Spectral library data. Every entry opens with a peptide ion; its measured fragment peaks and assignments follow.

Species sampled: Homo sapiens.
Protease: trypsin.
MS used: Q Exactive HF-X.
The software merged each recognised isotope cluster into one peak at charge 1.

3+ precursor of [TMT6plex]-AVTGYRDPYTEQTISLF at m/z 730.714
101.071 (7%) (Q immonium)
102.055 (11%) (E immonium)
110.071 (16%)
120.081 (36%) (F immonium)
136.076 (17%) (Y immonium)
166.086 (13%) (y1)
173.129 (28%)
175.119 (8%)
181.061 (5%)
187.144 (7%)
201.123 (14%)
212.103 (5%)
230.170 (58%) (tag ion)
248.181 (18%)
279.171 (7%) (y2)
284.160 (6%)
301.207 (7%) (b1)
345.197 (8%)
376.276 (25%)
394.721 (5%)
400.276 (7%) (b2)
450.255 (9%)
549.323 (10%)
600.320 (12%)
662.407 (13%)
703.364 (11%)
775.492 (7%)
933.471 (6%)
975.510 (9%) (b7-NH3)
977.631 (14%)
992.536 (36%) (b7)
1031.641 (6%)
1032.542 (6%)
1059.635 (10%)
1089.589 (6%) (b8)
1104.757 (6%)
1133.753 (34%)
1160.683 (6%)
1188.677 (41%)
1224.658 (12%) (a9)
1252.653 (19%) (b9)
1301.761 (10%)
1304.847 (14%)
1309.678 (6%)
1325.704 (9%) (a10)
1335.692 (20%) (b10-H2O)
1343.890 (9%)
1353.700 (18%) (b10)
1361.898 (9%)
1388.796 (7%)
1454.748 (19%) (a11)
1460.969 (100%)
1482.743 (55%) (b11)
1485.808 (9%)
1499.773 (7%)
1503.822 (60%)
1582.805 (21%) (a12)
1610.801 (54%) (b12)
1667.825 (23%)
1683.855 (20%) (a13)
1693.839 (32%) (b13-H2O)
1707.911 (36%)
1711.851 (24%) (b13)
1893.953 (24%) (b15-H2O)
P(correct): 0.99

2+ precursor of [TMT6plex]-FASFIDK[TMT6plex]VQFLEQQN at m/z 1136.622
101.071 (5%) (Q immonium)
133.061 (8%) (y1)
173.150 (4%)
176.160 (7%)
188.160 (4%)
227.066 (4%)
230.170 (83%) (tag ion)
240.098 (13%) (int. EQ-H2O)
243.109 (10%) (y2-H2O)
243.134 (3%) (int. LE)
244.093 (9%) (y2-NH3)
257.125 (4%) (int. QQ)
258.109 (4%) (int. EQ)
261.120 (6%) (y2)
349.244 (17%) (a1)
354.141 (4%)
355.125 (6%)
368.156 (3%)
371.167 (9%) (y3-H2O)
372.152 (5%) (y3-NH3)
377.239 (34%) (b1)
420.281 (9%) (a2)
448.276 (26%) (b2)
535.308 (25%) (b3)
585.393 (4%) (int. K[TMT6plex]VQ)
654.382 (9%) (a4)
664.367 (4%) (b4-H2O)
682.376 (24%) (b4)
795.460 (14%) (b5)
845.545 (3%)
910.489 (55%) (b6)
974.588 (4%)
1110.615 (6%)
1120.099 (5%)
1194.674 (3%)
1209.689 (8%)
1212.698 (4%)
1239.751 (7%) (a7)
1265.709 (4%)
1267.746 (44%) (b7)
1338.819 (18%) (a8)
1345.733 (6%) (y9-NH3)
1362.755 (5%) (y9)
1366.815 (45%) (b8)
1383.842 (4%)
1466.878 (17%) (a9)
1484.815 (5%)
1494.873 (100%) (b9)
1597.897 (3%)
1613.948 (36%) (a10)
1641.943 (77%) (b10)
1711.031 (3%)
1727.034 (15%) (a11)
1755.027 (46%) (b11)
1857.075 (8%)
1884.070 (58%) (b12)
1901.096 (15%)
1985.133 (6%)
2012.127 (28%) (b13)
2029.157 (10%)
2115.112 (4%)
2141.186 (13%)
2255.213 (25%)
2272.243 (22%) (precursor)
P(correct): 0.99

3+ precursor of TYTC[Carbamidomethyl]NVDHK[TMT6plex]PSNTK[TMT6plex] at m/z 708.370
101.071 (5%)
110.071 (13%) (H immonium)
119.081 (4%)
133.043 (3%) (C(cam) immonium)
136.076 (10%) (Y immonium)
155.092 (3%)
173.149 (2%)
192.102 (3%)
193.097 (5%)
204.087 (2%)
229.166 (3%)
230.170 (73%) (tag ion)
237.123 (74%) (a2)
245.181 (4%)
248.181 (2%)
262.086 (7%) (int. TC[Carbamidomethyl])
265.118 (27%) (b2)
275.080 (5%) (int. C[Carbamidomethyl]N)
304.014 (2%)
304.028 (3%)
313.244 (7%)
330.271 (3%)
366.166 (5%) (b3)
374.149 (2%) (int. C[Carbamidomethyl]NV)
376.129 (4%) (int. TC[Carbamidomethyl]N)
376.276 (7%) (y1)
386.260 (8%)
388.229 (2%) (y5²⁺)
388.730 (2%)
402.111 (3%)
423.914 (2%)
473.329 (13%)
477.323 (5%) (y2)
483.736 (2%)
495.323 (7%) (int. HK[TMT6plex])
542.775 (5%)
572.349 (3%)
574.337 (2%) (y3-NH3)
586.984 (3%)
591.366 (4%) (y3)
610.350 (6%) (int. DHK[TMT6plex])
617.382 (9%)
675.022 (2%)
678.355 (3%)
678.396 (8%) (y4)
684.190 (3%)
687.401 (5%)
700.391 (3%)
775.451 (100%) (y5)
851.433 (3%)
871.464 (3%)
943.480 (7%)
975.988 (4%)
978.599 (2%)
984.492 (3%)
1115.652 (5%)
1132.711 (40%) (y6)
1269.767 (53%) (y7)
1348.648 (6%) (b9)
1384.793 (26%) (y8)
1483.864 (7%) (y9)
1597.906 (15%) (y10)
1758.938 (7%)
1858.983 (22%) (y12)
P(correct): 0.99

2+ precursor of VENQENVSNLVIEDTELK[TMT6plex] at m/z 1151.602
132.077 (16%)
201.123 (15%) (a2)
202.082 (7%) (int. SN)
214.118 (7%) (int. NV)
226.082 (27%) (int. EN-H2O)
229.118 (31%) (b2)
230.170 (40%) (tag ion)
241.081 (8%)
243.108 (47%) (int. NQ)
244.092 (15%) (int. EN)
258.108 (15%) (int. QE)
310.103 (5%)
315.166 (19%) (a3)
325.150 (8%) (b3-H2O)
337.114 (16%)
338.098 (6%)
343.161 (29%) (b3)
354.140 (24%) (int. ENQ-H2O)
355.124 (28%)
360.187 (19%)
372.151 (42%) (int. ENQ)
376.275 (100%) (y1)
409.171 (6%)
414.234 (13%) (int. VSNL)
426.198 (10%)
451.157 (6%)
454.192 (14%) (b4-NH3)
466.156 (7%)
469.167 (10%)
471.219 (19%) (b4)
483.182 (5%)
484.166 (6%)
486.194 (14%) (int. NQEN)
489.359 (66%) (y2)
501.193 (9%) (int. ENQE)
528.277 (7%)
568.235 (9%)
583.233 (7%) (b5-NH3)
585.262 (13%)
598.209 (6%)
600.262 (16%) (b5)
618.402 (25%) (y3)
652.256 (6%)
669.281 (8%)
680.250 (8%)
696.293 (6%) (b6-H2O)
697.277 (16%) (b6-NH3)
714.304 (13%) (b6)
719.450 (77%) (y4)
768.351 (7%)
796.346 (8%) (b7-NH3)
813.373 (10%) (b7)
834.476 (43%) (y5)
945.508 (14%) (y6-H2O)
963.519 (67%) (y6)
1058.593 (6%) (y7-H2O)
1076.603 (98%) (y7)
1175.671 (64%) (y8)
1288.754 (21%) (y9)
1402.796 (17%) (y10)
1471.815 (6%) (y11-H2O)
1489.828 (49%) (y11)
1588.894 (8%) (y12)
1702.941 (7%) (y13)
P(correct): 0.99